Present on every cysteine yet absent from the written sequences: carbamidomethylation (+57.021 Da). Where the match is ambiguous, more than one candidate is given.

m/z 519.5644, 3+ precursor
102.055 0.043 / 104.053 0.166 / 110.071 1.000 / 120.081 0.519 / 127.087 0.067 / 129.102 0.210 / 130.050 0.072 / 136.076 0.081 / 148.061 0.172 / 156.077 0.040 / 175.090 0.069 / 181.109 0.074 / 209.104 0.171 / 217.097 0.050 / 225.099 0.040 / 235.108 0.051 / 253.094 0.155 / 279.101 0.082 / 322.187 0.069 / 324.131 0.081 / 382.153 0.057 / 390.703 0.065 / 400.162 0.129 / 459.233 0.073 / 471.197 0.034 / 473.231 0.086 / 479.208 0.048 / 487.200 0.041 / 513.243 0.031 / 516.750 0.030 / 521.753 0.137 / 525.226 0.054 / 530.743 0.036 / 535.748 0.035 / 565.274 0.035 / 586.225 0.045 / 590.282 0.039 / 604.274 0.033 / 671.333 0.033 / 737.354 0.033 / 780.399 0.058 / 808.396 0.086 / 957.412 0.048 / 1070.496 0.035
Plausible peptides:
#1 FDHADKGDALHAME (prob. 0.99)
PTMs: none
Theoretical neutral mass: 1555.6725 Da
Explained intensity: 71%
Backbone bonds with an ion: 8 of 13
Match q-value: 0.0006
Precursor neutral mass: 1555.671 Da
Fragment assignments: 148.061 = y1; 279.101 = y2; 487.200 = y4; 400.162 = b3; 471.197 = b4; 586.225 = b5; 957.412 = b9; 479.208 = b9++; 1070.496 = b10; 535.748 = b10++; 604.274 = b11++; 130.050 = y1-H2O; 382.153 = b3-H2O; 235.108 = a2; 181.109 = internal HA-CO; 209.104 = internal HA; 225.099 = internal DH-CO; 253.094 = internal DH; 322.187 = internal ALH; 324.131 = internal DHA; 102.055 = imm E; 104.053 = imm M; 110.071 = imm H; 120.081 = imm F

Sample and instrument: Sample source (organism): Medicago x varia. No protease step here; the peptides were measured undigested.